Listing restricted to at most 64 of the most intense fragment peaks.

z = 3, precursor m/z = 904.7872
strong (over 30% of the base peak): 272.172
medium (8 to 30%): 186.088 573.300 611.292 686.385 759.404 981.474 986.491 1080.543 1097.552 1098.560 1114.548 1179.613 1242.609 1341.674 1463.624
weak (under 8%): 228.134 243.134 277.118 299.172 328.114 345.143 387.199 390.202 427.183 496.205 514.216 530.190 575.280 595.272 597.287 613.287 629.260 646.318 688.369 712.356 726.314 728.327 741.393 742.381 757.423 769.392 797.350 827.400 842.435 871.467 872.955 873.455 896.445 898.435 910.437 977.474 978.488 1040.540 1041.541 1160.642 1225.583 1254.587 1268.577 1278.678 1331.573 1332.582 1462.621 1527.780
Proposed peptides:
#1 GQLEFLAPDDVSVVQQDNAISVDPR 99%
PTMs: none
Formula: C117H186N32O42
Calculated monoisotopic mass: 2711.3402 Da
Error: -0.2 ppm
Bonds covered: 16 of 24
From protein: Large ribosomal subunit protein uL6 (rplF, A0ABX6EKT1)
Position in protein: 31-55
Measured neutral mass: 2711.340 Da
Fragment ions: y2 272.17, y3 387.20, y5 573.30, y6 686.39, y7 757.42, y8 871.47, y9 986.49, y10 1114.55, y11 1242.61, y12 1341.67, y14 1527.78, y18^2+ 977.47, b2 186.09, b3 299.17, b5 575.28, b6 688.37, b7 759.40, y11-17 1225.58, y13-17^2+ 712.36, b7-18 741.39, b7-17 742.38, internal VQ 228.13, internal LE 243.13, internal EF 277.12, internal PDD 328.11, internal LEF 390.20, internal PDDV 427.18, internal PDDVS 514.22, internal PDDVSV 613.29

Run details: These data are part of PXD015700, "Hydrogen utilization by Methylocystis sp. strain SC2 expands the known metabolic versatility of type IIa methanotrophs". The sample derives from Methylocystis hydrogenophila. Sample details: strain: SC2; material: cells. Protease: trypsin. Data acquired on Q Exactive.